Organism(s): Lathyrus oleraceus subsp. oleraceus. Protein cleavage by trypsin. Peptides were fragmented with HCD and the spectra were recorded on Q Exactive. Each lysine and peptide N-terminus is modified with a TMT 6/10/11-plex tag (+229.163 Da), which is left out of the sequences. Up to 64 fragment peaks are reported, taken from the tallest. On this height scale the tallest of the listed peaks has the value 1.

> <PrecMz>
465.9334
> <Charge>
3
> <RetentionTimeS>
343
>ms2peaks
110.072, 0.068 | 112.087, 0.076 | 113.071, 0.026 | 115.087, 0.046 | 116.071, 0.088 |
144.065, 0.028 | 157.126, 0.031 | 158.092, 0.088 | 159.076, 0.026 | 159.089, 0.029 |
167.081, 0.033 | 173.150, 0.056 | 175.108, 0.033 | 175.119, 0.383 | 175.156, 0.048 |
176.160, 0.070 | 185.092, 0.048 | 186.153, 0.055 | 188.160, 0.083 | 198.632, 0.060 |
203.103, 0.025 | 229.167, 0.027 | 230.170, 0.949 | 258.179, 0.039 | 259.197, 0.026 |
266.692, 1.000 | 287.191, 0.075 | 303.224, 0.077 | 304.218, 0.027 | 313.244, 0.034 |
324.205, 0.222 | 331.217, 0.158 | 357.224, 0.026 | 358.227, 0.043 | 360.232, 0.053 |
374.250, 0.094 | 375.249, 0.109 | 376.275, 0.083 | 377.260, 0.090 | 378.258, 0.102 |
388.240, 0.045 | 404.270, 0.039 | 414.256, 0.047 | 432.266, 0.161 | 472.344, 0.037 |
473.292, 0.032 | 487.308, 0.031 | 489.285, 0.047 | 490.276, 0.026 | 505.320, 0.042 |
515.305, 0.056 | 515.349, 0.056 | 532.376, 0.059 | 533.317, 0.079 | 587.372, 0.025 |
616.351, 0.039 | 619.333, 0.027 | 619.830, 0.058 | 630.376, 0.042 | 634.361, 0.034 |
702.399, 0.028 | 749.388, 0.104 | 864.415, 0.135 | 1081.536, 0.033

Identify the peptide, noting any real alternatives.
TTTTDDKR
Match confidence: near certain, 99%

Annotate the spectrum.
{"112.09": "imm(R-NH3)", "158.09": "y1-NH3", "175.11": "internal-TT-CO", "175.12": "y1", "185.09": "internal-TT-H2O", "203.10": "internal-TT", "230.17": "tag ion", "258.18": "y2-NH3^2", "266.69": "y2^2", "303.22": "a1", "324.21": "y3^2", "331.22": "b1", "404.27": "a2", "414.26": "b2-H2O", "432.27": "b2", "473.29": "internal-DK", "505.32": "a3", "515.31": "b3-H2O", "515.35": "y2-NH3", "532.38": "y2", "533.32": "b3", "616.35": "b4-H2O", "630.38": "y3-NH3", "634.36": "b4", "749.39": "b5", "864.42": "b6"}